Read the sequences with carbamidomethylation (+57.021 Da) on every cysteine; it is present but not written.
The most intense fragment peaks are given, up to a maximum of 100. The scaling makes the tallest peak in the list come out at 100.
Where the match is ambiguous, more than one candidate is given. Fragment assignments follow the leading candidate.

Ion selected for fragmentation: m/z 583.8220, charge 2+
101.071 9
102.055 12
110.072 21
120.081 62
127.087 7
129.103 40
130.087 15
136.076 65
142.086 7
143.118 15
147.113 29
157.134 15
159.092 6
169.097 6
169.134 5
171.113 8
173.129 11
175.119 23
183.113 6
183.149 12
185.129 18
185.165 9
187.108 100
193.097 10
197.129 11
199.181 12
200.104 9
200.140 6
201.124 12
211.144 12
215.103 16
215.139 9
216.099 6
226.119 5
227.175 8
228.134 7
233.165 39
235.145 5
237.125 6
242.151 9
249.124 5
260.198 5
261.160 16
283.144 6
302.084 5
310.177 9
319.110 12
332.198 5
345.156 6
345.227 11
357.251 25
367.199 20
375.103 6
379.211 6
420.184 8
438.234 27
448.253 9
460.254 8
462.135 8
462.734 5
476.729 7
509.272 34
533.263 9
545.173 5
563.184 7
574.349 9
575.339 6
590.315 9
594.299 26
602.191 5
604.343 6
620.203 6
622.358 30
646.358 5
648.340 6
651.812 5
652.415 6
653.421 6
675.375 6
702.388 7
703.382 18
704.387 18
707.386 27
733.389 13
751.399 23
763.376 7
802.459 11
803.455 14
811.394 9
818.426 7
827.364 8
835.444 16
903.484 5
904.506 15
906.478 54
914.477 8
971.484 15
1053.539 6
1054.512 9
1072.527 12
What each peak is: 175.119: y1 +R | 379.211: y3 +GF | 594.299: y5 +SQ | 707.386: y6 +I | 835.444: y7 +Q | 906.478: y8 +A | 1053.539: y9 +F | 261.160: b2 +LF | 332.198: b3 +A | 460.254: b4 +Q | 818.426: y7-NH3 | 233.165: a2 | 101.071: imm. Q | 120.081: imm. F
Assignment: LFAQISQGFR, 0.99
Modified residues: none
Precursor error: +4.3 ppm
Intensity explained: 22%
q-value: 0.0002
Protein: Heme transport protein HutA (VC_A0576, Q9KM13)
Position in protein: 457-466
Organism: Vibrio cholerae
Observed mass: 1165.629 Da
Order not shown by the fragments: S6-Q7, G8-F9

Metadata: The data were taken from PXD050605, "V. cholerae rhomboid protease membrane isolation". Organism(s): Vibrio cholerae O1 biovar El Tor str. N16961. Sample conditions: strain: N16961; material: membrane fraction; fraction: gel band 10. Proteins were digested with trypsin. Measurements were performed with Orbitrap Fusion Lumos as the instrument.